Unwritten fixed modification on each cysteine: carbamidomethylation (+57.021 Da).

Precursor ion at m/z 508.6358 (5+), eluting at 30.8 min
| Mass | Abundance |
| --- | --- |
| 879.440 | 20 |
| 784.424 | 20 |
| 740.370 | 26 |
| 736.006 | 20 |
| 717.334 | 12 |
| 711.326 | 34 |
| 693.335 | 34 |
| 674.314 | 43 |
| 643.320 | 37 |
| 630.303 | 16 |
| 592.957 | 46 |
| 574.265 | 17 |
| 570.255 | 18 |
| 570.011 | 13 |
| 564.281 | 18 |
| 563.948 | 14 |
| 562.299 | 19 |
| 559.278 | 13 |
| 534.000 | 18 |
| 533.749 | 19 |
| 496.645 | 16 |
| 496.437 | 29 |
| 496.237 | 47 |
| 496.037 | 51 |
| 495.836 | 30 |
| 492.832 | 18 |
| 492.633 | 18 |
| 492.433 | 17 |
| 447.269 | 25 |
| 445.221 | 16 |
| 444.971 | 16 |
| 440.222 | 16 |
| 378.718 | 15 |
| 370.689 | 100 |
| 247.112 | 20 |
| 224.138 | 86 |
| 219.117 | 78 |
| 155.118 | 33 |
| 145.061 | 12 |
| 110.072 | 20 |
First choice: M(ox)VSGQDESSDKEITHSVMDSGRK
Match probability: 0.90
Also possible: -
PTMs: oxidation on M1 | Monoisotopic mass: 2538.1326 Da | Mass error: +3.9 ppm | Bonds covered: 10 of 22 | Species: Homo sapiens | Observed mass: 2538.143 Da
Assignments:
mz,ion
447.269,y4
224.138,y4++
562.299,y5 +D
693.335,y6 +M
879.440,y8 +SV
440.222,y8++
559.278,y10++ +TH
563.948,y15+++
592.957,y16+++ +S
674.314,y18+++ +DE
736.006,y20+++ +GQ
247.112,b2 +M(ox)V
570.255,b6-CH4SO
219.117,a2
495.836,prec-CH4SO^5
145.061,internal-SG
110.072,immonium H
496.037,prec-CH4SO^5 M+1
496.237,prec-CH4SO^5 M+2
496.437,prec-CH4SO^5 M+3
564.281,y15+++ M+1

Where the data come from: The sample under study is from Homo sapiens. Enzyme: trypsin. Note that fragmentation was by HCD.